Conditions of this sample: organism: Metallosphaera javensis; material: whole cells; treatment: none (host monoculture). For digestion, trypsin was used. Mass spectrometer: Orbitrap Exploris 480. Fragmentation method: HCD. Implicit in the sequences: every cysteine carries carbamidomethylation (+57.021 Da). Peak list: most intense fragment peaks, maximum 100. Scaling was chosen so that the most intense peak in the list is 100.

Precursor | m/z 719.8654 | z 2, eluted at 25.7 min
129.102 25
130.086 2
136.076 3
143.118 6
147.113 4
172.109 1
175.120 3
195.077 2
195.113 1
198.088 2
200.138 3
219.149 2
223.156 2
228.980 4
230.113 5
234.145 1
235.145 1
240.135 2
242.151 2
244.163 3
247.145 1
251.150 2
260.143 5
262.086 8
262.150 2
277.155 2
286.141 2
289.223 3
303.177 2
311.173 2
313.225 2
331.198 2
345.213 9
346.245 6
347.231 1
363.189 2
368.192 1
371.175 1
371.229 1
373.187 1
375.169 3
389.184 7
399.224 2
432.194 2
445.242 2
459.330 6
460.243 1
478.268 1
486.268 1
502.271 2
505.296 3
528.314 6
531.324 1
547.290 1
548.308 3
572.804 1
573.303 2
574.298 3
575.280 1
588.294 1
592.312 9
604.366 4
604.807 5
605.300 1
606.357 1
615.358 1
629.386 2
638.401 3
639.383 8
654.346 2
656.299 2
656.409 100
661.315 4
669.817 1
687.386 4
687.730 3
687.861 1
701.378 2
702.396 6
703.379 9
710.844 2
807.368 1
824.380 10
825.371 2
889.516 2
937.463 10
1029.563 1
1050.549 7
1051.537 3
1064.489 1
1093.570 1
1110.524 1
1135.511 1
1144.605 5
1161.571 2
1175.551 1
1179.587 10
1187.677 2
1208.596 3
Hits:
1. MKEIIYSENSPK 0.99
Elemental formula: C63H103N15O21S; Calculated monoisotopic mass: 1437.7174 Da; Intensity explained: 25%; Cleavages seen: 10 of 11
Annotation:
147.113  y1+
244.163  y2+
331.198  y3+
445.242  y4+
661.315  y6+
824.380  y7+
937.463  y8+
1050.549  y9+
1179.587  y10+
654.346  y11++
260.143  b2+
389.184  b3+
502.271  b4+
615.358  b5+
129.102  y1-H2O+
130.086  y1-NH3+
1161.571  y10-H2O+
371.175  b3-H2O+
136.076  immonium Y